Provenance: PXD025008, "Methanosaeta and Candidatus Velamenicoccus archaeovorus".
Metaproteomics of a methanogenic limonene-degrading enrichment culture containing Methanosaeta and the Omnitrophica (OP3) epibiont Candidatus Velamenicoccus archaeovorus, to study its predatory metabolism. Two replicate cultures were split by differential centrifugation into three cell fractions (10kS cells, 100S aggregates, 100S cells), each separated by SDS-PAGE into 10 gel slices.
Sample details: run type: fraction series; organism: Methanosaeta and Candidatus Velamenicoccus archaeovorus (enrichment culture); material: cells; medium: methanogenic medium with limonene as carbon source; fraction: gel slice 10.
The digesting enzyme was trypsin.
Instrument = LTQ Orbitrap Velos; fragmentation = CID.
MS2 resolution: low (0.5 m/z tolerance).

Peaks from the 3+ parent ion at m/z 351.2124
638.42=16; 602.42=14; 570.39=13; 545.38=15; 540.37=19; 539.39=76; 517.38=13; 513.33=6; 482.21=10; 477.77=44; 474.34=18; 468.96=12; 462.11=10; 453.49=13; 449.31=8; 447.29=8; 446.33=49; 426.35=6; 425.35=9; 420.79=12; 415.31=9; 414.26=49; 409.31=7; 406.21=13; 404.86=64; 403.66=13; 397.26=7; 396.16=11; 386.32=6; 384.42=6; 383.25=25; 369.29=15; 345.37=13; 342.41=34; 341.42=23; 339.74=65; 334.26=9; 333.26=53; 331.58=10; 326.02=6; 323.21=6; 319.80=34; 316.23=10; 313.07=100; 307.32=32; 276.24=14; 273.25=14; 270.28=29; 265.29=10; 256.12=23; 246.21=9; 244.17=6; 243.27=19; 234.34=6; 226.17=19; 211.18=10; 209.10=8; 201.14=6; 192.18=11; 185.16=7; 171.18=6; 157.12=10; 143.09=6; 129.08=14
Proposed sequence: DKGIVGVHVK
Chance of being right: 0.99
PTMs: none | Elemental formula: C47H82N14O13 | Mass error: -3.0 ppm | Bonds covered: 8 of 9 | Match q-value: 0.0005
Peak labels: y(1)-H2O = 129.08, b(2)-H2O = 226.17, y(2) = 246.21, y(5) 2+ or y(8) 3+ = 270.28, a(3) = 273.25, y(9) 3+ = 313.07, y(6) 2+ = 319.80, parent-H2O 3+ = 345.37, y(3) = 383.25, y(3) isotope = 384.42, b(8) 2+ = 403.66, y(8) 2+ = 404.86, b(4) = 414.26, b(4) isotope = 415.31, b(9) 2+ = 453.49, y(9) 2+ = 468.96, y(4) = 482.21, b(5) = 513.33, y(5) = 539.39, y(5) isotope = 540.37, b(6) = 570.39, y(6) = 638.42